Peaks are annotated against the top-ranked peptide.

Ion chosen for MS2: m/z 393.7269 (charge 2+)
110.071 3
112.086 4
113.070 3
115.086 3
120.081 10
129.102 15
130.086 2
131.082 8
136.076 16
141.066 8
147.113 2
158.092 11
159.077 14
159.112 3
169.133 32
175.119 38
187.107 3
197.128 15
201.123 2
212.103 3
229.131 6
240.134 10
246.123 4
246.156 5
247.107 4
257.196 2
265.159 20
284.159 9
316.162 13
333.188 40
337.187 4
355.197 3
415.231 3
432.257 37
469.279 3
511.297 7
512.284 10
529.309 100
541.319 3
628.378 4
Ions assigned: 175.119 -> y1; 246.156 -> y2; 333.188 -> y3; 432.257 -> y4; 529.309 -> y5; 265.159 -> y5^2; 628.378 -> y6; 159.077 -> b2; 355.197 -> b4; 158.092 -> y1-NH3; 229.131 -> y2-NH3; 316.162 -> y3-NH3; 415.231 -> y4-NH3; 511.297 -> y5-H2O; 512.284 -> y5-NH3; 141.066 -> b2-H2O; 240.134 -> b3-H2O; 337.187 -> b4-H2O; 131.082 -> a2; 159.112 -> int SV-CO; 169.133 -> int VP-CO; 187.107 -> int SV; 197.128 -> int VP; 284.159 -> int SVP; 112.086 -> imm. R-NH3
Proposed peptides:
* ASVPVSAR | 0.99
PTMs: none
Elemental formula: C33H59N11O11
Monoisotopic mass: 785.4396 Da
Explained intensity: 84%
Order not fixed by the main ion series: A1-S2

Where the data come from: Recorded for this sample: run type: standard. Ions fragmented via HCD. Source: synthetic peptides.